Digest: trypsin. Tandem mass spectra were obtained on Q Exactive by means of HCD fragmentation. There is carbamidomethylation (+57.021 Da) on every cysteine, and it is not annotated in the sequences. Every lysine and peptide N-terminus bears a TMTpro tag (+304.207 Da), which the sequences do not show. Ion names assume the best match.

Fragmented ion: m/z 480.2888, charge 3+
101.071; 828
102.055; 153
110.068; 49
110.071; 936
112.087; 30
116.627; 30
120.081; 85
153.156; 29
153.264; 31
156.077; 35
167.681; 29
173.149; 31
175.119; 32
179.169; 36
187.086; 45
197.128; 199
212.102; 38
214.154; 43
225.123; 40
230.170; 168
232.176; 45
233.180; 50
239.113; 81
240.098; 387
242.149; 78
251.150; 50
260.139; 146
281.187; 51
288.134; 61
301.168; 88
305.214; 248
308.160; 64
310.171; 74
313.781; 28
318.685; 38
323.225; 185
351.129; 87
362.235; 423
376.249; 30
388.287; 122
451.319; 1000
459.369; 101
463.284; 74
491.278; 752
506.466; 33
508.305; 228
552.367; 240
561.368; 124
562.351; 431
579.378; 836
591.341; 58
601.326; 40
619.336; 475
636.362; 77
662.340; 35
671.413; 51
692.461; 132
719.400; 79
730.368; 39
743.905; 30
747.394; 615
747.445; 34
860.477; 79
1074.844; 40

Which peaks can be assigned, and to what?
y1+ +K 451.319
y2+ +Q 579.378
y3+ +I 692.461
b1+ +G 362.235
b2+ +E 491.278
b3+ +Q 619.336
b4+ +Q 747.394
b5+ +I 860.477
y2-H2O+ 561.368
y2-NH3+ 562.351
b3-H2O+ 601.326
b4-NH3+ 730.368
a2+ 463.284
a3+ 591.341
a4+ 719.400
internal-QI-CO 214.154
internal-QI 242.149
immonium Q 101.071
immonium E 102.055
tag ion 305.214

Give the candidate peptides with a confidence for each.
GEQQIQK (prob. 99%)